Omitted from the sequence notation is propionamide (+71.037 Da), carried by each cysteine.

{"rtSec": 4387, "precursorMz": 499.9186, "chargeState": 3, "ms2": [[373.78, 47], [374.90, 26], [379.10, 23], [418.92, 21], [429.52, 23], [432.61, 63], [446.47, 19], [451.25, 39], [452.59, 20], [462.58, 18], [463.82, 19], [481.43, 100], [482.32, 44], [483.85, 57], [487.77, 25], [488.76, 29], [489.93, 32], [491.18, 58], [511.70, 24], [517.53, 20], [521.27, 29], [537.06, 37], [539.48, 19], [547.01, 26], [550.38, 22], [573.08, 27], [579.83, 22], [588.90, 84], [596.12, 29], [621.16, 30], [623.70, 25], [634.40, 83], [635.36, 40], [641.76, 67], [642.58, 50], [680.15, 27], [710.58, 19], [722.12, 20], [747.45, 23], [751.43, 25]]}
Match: FCADKDLPLNYK
Confidence: good
Modifications: only the fixed ones
Monoisotopic mass: 1496.7334 Da
Share of listed intensity explained: 32%
Cleavages seen: 5 of 11
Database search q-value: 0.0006
Protein: Small ribosomal subunit protein bS18 (rpsR, A0ABQ0E4P1)
Position in protein: 16-27
Stretches of unproven order: A3-D6, L9-K12
Peak labels: y(5) 634.40; y(6) 747.45; y(10)²⁺ 588.90; y(11)³⁺ 451.25; b(6) 751.43; b(7)²⁺ 432.61; b(8)²⁺ 481.43; y(5) 13C 635.36

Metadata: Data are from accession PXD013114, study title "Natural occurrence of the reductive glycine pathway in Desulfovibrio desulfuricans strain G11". The sample was obtained from Desulfovibrio falkowii. The sample: strain: G11 (DSM 7057); material: cells; medium: heterotrophic (acetate/H2/CO2/sulphate); time: late exponential phase. Proteolytic enzyme: trypsin. Peptides were fragmented with CID and the spectra were recorded on LTQ Orbitrap. Fragment m/z values are accurate only to about 0.5.